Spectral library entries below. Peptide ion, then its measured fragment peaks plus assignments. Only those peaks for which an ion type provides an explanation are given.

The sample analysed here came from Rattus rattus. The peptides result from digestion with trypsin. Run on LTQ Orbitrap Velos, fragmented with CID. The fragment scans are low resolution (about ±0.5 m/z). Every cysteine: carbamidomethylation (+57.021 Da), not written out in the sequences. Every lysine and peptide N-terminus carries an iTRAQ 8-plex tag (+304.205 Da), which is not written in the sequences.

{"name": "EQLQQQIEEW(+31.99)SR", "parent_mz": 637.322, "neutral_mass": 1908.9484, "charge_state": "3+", "mz": [738.4, 587.1, 530.4, 803.6, 609.4, 851.5, 739.4, 562.4, 466.4, 852.5, 434.3, 1059.7, 480.3, 554.5, 804.6, 979.5, 610.4, 931.6, 545.5, 720.4, 651.6, 1107.6, 980.5, 1108.6, 1060.6, 262.2, 426.4, 563.4, 490.4, 1172.7, 591.3, 1090.5], "ab": [100, 84, 64, 53, 39, 34, 31, 31, 20, 17, 17, 15, 14, 12, 12, 12, 11, 10, 10, 9, 8, 6, 6, 5, 5, 5, 5, 5, 4, 4, 3, 3], "assignment": ["y(5)", "b(7)^2", "b(6)^2", "b(4)", "y(4)", "y(6)", "y(5) 13C", "b(2)", "b(5)^2", "y(6) 13C", "b(1)", "b(6)", "y(3)", "y(8)^2", "b(4) 13C", "y(7)", "y(4) 13C", "b(5)", "y(8)-H2O^2", "y(5)-H2O", "b(8)^2", "y(8)", "y(7) 13C", "y(8) 13C", "b(6) 13C", "y(2)", "y(6)^2", "b(2) 13C", "y(7)^2", "b(7)", "y(4)-H2O", "y(8)-NH3"]}
Conf.: very likely

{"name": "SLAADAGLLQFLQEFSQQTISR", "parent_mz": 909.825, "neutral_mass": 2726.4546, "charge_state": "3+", "mz": [1225.0, 881.8, 1168.4, 1126.9, 819.5, 1177.4, 696.4, 1116.6, 604.4, 1003.6, 966.5, 732.5, 1234.0, 262.1, 1244.7, 476.3, 1095.6, 1505.0, 820.5, 375.4, 1117.8, 1506.0, 833.6, 1223.6, 1277.6, 1633.0, 1245.8, 559.0, 967.6, 1391.9, 955.3, 612.4, 586.3, 1004.7, 762.6, 1216.7, 1077.7, 1096.6, 647.5, 605.5, 1159.6], "ab": [100, 52, 38, 35, 35, 35, 31, 30, 28, 28, 23, 22, 20, 19, 17, 17, 17, 14, 14, 13, 13, 11, 11, 10, 10, 10, 9, 9, 9, 8, 8, 8, 7, 7, 7, 7, 7, 7, 7, 6, 6], "assignment": ["b(20)-H2O^2", "b(14)^2", "b(19)-H2O^2 or y(21)^2", "b(18)^2", "y(7)", "b(19)^2", "b(11)^2", "b(9)", "y(5)", "b(8)", "y(8)", "y(6)", "b(20)^2", "y(2)", "b(10)", "y(4)", "y(9)", "b(12)", "y(7) 13C", "y(3)", "b(9) 13C", "b(12) 13C", "b(6)", "y(10)", "b(21)^2", "b(13)", "b(10) 13C", "b(9)^2", "y(8) 13C", "b(11)", "b(15)^2", "y(10)^2", "y(5)-H2O", "b(8) 13C", "b(5)", "a(10)", "y(9)-H2O", "y(9) 13C", "b(4)", "y(5) 13C", "y(21)-H2O^2"]}
Conf.: near certain